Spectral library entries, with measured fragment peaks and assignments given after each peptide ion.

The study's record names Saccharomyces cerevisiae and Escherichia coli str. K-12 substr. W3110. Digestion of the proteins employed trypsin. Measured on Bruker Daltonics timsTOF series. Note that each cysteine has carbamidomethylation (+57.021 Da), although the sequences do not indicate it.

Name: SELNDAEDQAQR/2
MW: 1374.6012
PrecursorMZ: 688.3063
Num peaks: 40
303.180 40 y2
324.034 18
374.219 27 y3
396.094 34
411.119 24
427.175 30 b4-NH3
428.136 20
437.608 26
442.041 21
523.204 29
542.204 22 b5-NH3
542.230 17
550.173 17
570.720 18
571.758 47 y10-NH3^2
578.250 26
584.250 20
599.774 20
617.304 100 y5
627.689 20
638.211 18
641.276 21
648.789 18
650.274 19
659.002 19
664.801 18
666.325 28
681.284 21
746.339 86 y6
817.384 67 y7
825.379 20
874.936 31
875.938 35
894.389 21
990.424 30
1028.431 19 y9-H2O
1046.438 63 y9
1100.356 20
1159.526 32 y10
1160.541 34
How sure: confident

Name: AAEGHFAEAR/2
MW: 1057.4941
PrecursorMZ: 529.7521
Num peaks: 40
207.125 4
246.155 11 y2
257.146 4
260.161 7
305.175 5
342.154 4 int GHF
357.196 5
365.686 12 y6^2
367.171 9
395.169 9 int AEGH
425.191 6
429.215 7
438.208 26
446.234 40 y4
450.210 8
450.248 5
468.265 4
476.708 4
495.395 4
512.239 5
513.303 5
514.240 7
516.218 5
520.738 8
534.249 7
542.234 6
577.286 6
593.303 100 y5
613.274 6 b6
631.252 4
648.274 18
663.354 6
730.362 27 y6
732.363 4
787.381 80 y7
898.409 9 y8-H2O
900.380 8
916.426 40 y8
987.461 28 y9
1057.488 73
How sure: confident

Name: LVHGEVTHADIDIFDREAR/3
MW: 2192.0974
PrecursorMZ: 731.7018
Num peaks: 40
266.154 13 y4^2
284.158 6
284.166 6
350.218 6 b3
453.746 5 y7^2
472.750 4 b9^2
485.208 5
520.925 4
531.743 15
546.805 5
568.296 11
581.279 4
615.297 12 y16^3
638.385 5
655.311 15
658.266 4
660.835 4 y11^2
666.289 8
694.010 6 y18^3
708.369 6
720.690 7
727.396 5
729.877 5
733.359 16
761.378 5
772.387 8
776.366 6 y6-NH3
813.726 5
829.407 6 y14^2
965.427 7
991.487 7
998.492 15
1062.487 95
1558.759 11 y13
1786.868 11 y15
1843.887 61 y16
1980.920 10
1980.936 100 y17
2177.073 9
2193.094 87 precursor
How sure: confident